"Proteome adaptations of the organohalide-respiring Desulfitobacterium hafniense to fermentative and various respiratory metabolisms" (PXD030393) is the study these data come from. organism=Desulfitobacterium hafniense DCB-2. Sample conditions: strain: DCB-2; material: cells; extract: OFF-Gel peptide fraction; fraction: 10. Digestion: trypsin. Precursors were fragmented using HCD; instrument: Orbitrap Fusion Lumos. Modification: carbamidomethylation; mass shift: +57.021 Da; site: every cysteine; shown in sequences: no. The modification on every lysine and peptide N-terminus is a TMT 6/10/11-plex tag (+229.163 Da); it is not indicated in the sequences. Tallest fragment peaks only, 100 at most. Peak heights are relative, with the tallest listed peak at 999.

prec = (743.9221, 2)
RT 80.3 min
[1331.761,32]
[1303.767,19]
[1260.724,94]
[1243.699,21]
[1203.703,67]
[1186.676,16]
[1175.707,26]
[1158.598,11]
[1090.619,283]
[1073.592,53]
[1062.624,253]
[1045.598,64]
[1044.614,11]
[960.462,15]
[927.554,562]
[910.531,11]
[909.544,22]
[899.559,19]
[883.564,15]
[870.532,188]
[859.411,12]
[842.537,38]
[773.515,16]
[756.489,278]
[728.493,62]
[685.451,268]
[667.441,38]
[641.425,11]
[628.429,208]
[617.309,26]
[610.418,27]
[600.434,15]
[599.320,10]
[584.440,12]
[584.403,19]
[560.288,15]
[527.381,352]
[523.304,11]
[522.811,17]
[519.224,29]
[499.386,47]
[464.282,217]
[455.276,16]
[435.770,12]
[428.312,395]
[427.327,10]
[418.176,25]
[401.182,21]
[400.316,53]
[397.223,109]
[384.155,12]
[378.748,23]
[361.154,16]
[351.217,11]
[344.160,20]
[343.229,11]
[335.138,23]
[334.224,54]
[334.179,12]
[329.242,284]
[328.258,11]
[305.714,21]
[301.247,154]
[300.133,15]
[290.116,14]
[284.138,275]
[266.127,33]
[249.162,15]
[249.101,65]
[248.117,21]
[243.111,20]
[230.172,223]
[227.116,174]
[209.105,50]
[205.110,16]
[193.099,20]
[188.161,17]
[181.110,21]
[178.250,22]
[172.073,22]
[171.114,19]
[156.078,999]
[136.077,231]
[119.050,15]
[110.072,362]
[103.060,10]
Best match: VVVTGANGYIGAH
Probability correct: 0.99
Elemental formula: C64[13C]4H108N17[15N]O19
Monoisotopic mass: 1485.8143 Da
Error: +10.3 ppm
Intensity explained: 88%
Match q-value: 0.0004
Protein: NAD-dependent epimerase/dehydratase (Dhaf_4463, B8FVR4)
Location: 5-17
Organism: Desulfitobacterium hafniense
Measured neutral mass: 1485.830 Da
Cleavage: one end was not made by the enzyme
Order not shown by the fragments: none
Annotated peaks:
immonium H	110.072
immonium Y	136.077
y1	156.078
int. IG	171.114
int. NG	172.073
y2-H2O	209.105
y2	227.116
cleaved tag	230.172
int. GAN	243.111
y3-H2O	266.127
y3	284.138
int. GANG	300.133
a1	301.247
b1	329.242
int. GYI	334.179
int. NGY	335.138
int. TGAN	344.160
y4	397.223
a2	400.316
b2	428.312
a3	499.386
b3	527.381
y5	560.288
a4	600.434
b4-H2O	610.418
y6	617.309
b4	628.429
b5-H2O	667.441
b5	685.451
a6	728.493
b6	756.489
a7	842.537
y9	859.411
b7	870.532
a8	899.559
b8-H2O	909.544
b8-NH3	910.531
b8	927.554
y10	960.462
a9	1062.624
b9-NH3	1073.592
b9	1090.619
y12	1158.598
a10	1175.707
b10-NH3	1186.676
b10	1203.703
b11-NH3	1243.699
b11	1260.724
a12	1303.767
b12	1331.761